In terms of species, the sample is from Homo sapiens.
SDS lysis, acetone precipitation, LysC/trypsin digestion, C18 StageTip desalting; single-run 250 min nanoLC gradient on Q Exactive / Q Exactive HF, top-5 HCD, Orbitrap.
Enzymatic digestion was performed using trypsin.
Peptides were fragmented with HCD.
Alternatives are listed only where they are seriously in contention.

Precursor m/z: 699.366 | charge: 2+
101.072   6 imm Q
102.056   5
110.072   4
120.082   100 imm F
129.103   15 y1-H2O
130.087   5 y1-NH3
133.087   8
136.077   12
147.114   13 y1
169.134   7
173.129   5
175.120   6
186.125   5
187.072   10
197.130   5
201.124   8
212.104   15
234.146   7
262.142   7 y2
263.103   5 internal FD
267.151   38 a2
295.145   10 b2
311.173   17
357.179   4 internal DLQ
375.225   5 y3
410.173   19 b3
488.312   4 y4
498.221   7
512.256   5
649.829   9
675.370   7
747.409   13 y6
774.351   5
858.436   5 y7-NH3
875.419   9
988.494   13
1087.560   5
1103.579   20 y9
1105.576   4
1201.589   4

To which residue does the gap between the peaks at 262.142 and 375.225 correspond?
The step is 113.083; leucine or isoleucine (L/I) has residue mass 113.084 and matches it.

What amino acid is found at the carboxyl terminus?
Lysine [K].

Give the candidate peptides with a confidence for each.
{"FFDLQMQLLDK": "almost certain, 99%"}

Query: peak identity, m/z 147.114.
m/z 147.114 is identified as y1, representing the last residue (K), charge 1+.